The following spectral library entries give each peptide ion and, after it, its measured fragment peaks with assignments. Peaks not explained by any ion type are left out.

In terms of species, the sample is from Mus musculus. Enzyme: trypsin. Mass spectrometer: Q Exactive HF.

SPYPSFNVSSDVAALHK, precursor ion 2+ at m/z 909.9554
• 129.102 14% (y1-H2O)
• 130.086 6% (y1-NH3)
• 136.076 94% (imm(Y))
• 147.113 7% (y1)
• 157.097 54% (a2)
• 167.082 9% (b2-H2O)
• 185.092 55% (b2)
• 233.129 15% (PY-CO internal)
• 235.109 4% (SF internal)
• 251.150 9% (LH internal)
• 261.122 11% (PY internal)
• 262.119 5% (FN internal)
• 266.161 28% (y2-H2O)
• 284.172 38% (y2)
• 314.150 11% (PSF-H2O internal)
• 330.144 20% (b3-H2O)
• 332.160 6% (PSF internal)
• 348.155 23% (b3)
• 397.255 12% (y3)
• 446.203 31% (PSFN internal)
• 468.295 12% (y4)
• 539.332 15% (y5)
• 545.273 26% (PSFNV internal)
• 632.304 6% (PSFNVS internal)
• 638.398 23% (y6)
• 840.456 16% (y8)
• 892.429 6% (b8)
• 927.491 80% (y9)
• 1026.558 30% (y10)
• 1140.598 35% (y11)
• 1181.519 5% (b11)
• 1287.675 13% (y12)
• 1374.697 28% (y13)
• 1453.728 15% (y14-H2O)
• 1471.755 100% (y14)
• 1634.811 11% (y15)
P(correct): 99%

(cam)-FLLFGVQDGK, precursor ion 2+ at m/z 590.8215
• 84.045 3% (imm(Q-NH3))
• 84.081 5% (imm(K-NH3))
• 86.097 27% (imm(L/I))
• 101.071 4% (imm(Q))
• 120.081 8% (imm(F))
• 129.102 8% (y1-H2O)
• 130.087 3% (y1-NH3)
• 147.113 4% (y1)
• 157.097 2% (GV internal)
• 177.102 100% (a1)
• 186.124 2% (y2-H2O)
• 204.134 11% (y2)
• 205.097 2% (b1)
• 228.134 3% (VQ internal)
• 233.165 4% (LF-CO internal)
• 244.093 4% (QD internal)
• 261.159 4% (LF internal)
• 285.156 2% (GVQ internal)
• 290.186 98% (a2)
• 301.114 2% (QDG internal)
• 301.151 2% (y3-H2O)
• 304.167 2% (FGV internal)
• 318.181 26% (b2)
• 400.184 2% (GVQD internal)
• 417.249 2% (LFGV internal)
• 429.209 8% (y4-H2O)
• 430.195 15% (y4-NH3)
• 431.266 3% (b3)
• 447.221 10% (y4)
• 546.290 4% (y5)
• 603.310 22% (y6)
• 750.379 23% (y7)
• 863.462 21% (y8)
• 976.539 1% (y9)
P(correct): 85%